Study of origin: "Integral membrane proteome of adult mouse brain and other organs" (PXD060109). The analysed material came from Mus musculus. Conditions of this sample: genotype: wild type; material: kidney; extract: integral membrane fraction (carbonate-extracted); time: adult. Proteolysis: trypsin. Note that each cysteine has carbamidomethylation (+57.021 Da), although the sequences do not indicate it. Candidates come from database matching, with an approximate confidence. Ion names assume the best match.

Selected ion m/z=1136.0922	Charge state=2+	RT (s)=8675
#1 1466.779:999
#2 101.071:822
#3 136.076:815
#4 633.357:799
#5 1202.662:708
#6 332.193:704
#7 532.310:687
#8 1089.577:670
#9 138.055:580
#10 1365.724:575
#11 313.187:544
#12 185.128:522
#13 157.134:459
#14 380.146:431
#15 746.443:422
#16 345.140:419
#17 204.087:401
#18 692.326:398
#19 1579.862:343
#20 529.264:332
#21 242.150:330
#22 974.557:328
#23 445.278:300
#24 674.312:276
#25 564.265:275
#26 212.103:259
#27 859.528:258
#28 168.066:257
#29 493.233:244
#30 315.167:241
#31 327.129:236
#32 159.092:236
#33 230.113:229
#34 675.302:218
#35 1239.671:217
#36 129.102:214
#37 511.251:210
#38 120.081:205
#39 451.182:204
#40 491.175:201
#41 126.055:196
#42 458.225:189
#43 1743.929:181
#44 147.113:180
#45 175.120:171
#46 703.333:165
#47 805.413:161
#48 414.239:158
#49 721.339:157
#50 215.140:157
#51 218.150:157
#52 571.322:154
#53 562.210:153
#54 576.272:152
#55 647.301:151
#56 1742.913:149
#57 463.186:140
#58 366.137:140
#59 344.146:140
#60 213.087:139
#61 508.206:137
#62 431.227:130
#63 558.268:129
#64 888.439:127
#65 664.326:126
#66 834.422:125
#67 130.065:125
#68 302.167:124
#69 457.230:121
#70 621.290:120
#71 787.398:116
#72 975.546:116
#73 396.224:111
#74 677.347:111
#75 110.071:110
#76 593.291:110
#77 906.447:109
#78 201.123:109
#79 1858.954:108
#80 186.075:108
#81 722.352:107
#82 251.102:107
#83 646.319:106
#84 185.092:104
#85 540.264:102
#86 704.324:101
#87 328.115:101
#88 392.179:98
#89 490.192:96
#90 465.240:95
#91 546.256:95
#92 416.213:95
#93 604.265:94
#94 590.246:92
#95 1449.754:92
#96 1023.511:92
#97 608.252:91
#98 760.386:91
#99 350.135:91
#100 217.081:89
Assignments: 147.113: y1+ +K, 218.150: y2+ +A, 332.193: y3+ +N, 445.278: y4+ +I, 532.310: y5+ +S, 633.357: y6+ +T, 746.443: y7+ +L, 859.528: y8+ +L, 974.557: y9+ +D, 1089.577: y10+ +D, 1202.662: y11+ +I, 1365.724: y12+ +Y, 1466.779: y13+ +T, 1579.862: y14+ +I, 1742.913: y15+ +Y, 185.128: b2+ +AL, 313.187: b3+ +Q, 414.239: b4+ +T, 529.264: b5+ +D, 692.326: b6+ +Y, 805.413: b7+ +I, 906.447: b8+ +T, 129.102: y1-H2O+, 201.123: y2-NH3+, 315.167: y3-NH3+, 1449.754: y13-NH3+, 396.224: b4-H2O+, 511.251: b5-H2O+, 674.312: b6-H2O+, 675.302: b6-NH3+, 787.398: b7-H2O+, 888.439: b8-H2O+, 157.134: a2+, 212.103: int QT-H2O, 215.140: int IT, 217.081: int TD, 230.113: int QT, 242.150: int LQ, 327.129: int QTD-H2O, 344.146: int IDD, 345.140: int QTD, 380.146: int TDY, 392.179: int DYI, 416.213: int TSIN, 457.230: int IDDL, 458.225: int LQTD, 493.233: int TDYI, 508.206: int QTDY, 101.071: immonium Q, 136.076: immonium Y, 1743.929: y15+ 13C
Putative peptide: ALQTDYITYIDDLLTSINAK (99%)
Modified residues: none
Formula: C102H163N23O35
Mass error: +0.7 ppm
Bond coverage: 18 of 19
Protein: Flavin-containing monooxygenase 1 (Fmo1, P50285)
Location: 427-446
Species: Mus musculus
Stretches of unproven order: A1-L2